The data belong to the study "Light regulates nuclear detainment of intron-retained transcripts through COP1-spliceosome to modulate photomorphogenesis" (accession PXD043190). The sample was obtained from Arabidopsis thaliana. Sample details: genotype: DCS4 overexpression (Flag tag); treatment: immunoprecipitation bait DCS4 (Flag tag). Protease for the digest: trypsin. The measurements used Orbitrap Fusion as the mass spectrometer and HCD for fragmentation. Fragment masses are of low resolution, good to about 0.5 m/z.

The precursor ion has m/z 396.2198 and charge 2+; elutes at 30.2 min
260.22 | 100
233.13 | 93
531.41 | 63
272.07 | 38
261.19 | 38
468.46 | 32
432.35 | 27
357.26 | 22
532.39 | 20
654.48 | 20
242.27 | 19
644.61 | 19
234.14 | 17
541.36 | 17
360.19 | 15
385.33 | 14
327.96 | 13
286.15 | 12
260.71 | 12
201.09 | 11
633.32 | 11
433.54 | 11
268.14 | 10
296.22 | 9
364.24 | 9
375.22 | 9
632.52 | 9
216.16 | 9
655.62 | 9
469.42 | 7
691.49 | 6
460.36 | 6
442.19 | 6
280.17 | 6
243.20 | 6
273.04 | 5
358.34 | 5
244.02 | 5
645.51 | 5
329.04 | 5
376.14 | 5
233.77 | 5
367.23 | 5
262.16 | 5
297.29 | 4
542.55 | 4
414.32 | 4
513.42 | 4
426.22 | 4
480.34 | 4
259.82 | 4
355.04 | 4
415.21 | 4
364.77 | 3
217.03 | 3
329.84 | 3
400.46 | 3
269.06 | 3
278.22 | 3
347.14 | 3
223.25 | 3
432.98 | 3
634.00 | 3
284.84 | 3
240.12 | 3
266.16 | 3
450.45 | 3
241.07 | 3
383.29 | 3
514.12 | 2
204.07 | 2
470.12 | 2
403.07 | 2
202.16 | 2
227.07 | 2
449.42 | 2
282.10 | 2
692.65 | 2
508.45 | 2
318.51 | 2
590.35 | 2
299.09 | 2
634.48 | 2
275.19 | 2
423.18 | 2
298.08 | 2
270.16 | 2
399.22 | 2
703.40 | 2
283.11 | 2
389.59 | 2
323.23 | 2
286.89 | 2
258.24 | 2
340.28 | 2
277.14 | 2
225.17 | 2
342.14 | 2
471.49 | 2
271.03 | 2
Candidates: {"M(ox)IVGDIK": "99%"}
Modified residues: oxidation on M1
Formula: C34H62N8O11S
Monoisotopic mass: 790.4259 Da
Mass error: -1.0 ppm
Explained intensity: 41%
Backbone bonds with an ion: 5 of 6
Assigned peaks:
ion	m/z
y(2)	260.22
a(2)	233.13
y(5)	531.41
y(4)	432.35
y(3)-H2O	357.26
y(2)-H2O	242.27
y(6)	644.61
b(3)	360.19
y(3)	375.22
y(4)-H2O	414.32
y(5)-H2O	513.42